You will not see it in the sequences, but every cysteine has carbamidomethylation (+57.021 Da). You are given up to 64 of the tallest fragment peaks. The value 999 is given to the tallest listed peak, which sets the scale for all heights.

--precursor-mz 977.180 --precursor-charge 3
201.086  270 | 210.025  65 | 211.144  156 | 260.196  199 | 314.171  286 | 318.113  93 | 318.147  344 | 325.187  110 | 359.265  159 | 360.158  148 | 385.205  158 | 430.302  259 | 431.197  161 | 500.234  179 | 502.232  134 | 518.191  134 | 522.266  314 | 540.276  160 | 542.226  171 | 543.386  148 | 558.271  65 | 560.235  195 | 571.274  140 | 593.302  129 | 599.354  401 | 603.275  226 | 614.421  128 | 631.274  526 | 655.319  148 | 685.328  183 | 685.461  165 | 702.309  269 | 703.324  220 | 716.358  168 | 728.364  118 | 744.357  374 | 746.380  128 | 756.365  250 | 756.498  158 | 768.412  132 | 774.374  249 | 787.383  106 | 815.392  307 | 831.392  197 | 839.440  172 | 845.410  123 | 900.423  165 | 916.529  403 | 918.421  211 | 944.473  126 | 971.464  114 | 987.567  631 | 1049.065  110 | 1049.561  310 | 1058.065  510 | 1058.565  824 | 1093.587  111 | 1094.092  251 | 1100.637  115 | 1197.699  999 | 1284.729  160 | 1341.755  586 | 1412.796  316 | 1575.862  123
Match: AEIMDAIAPGGLGGTYAGSPIACAAALAVLK [0.99]
Modifications: only the fixed ones; Calculated mass: 2928.5089 Da; Intensity explained: 67%; Cleavages seen: 21 of 30
Matched peaks: 201.09 b2, 211.14 PI internal, 260.20 y2, 314.17 b3, 318.11 MDA internal, 325.19 PGGL internal, 359.27 y3, 360.16 IMD internal, 430.30 y4, 431.20 IMDA internal, 542.23 b5-H2O, 543.39 y5, 560.24 b5, 599.35 y12^2+, 614.42 y6, 631.27 b6, 685.46 y7, 716.36 a7, 744.36 b7, 756.50 y8, 815.39 b8, 916.53 y9, 987.57 y10, 1049.07 y23-H2O^2+, 1049.56 y23-NH3^2+, 1058.07 y23^2+, 1058.57 y23^2+ isotope, 1093.59 y24^2+, 1094.09 y24^2+ isotope, 1100.64 y11, 1197.70 y12, 1284.73 y13, 1341.76 y14, 1412.80 y15, 1575.86 y16

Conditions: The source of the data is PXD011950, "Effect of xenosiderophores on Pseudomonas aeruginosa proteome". The sample originates from Pseudomonas aeruginosa PAO1. Sample conditions: strain: PAO1; material: cell lysate; medium: iron-starvation medium. Proteolysis was carried out with trypsin. The instrument was Q Exactive.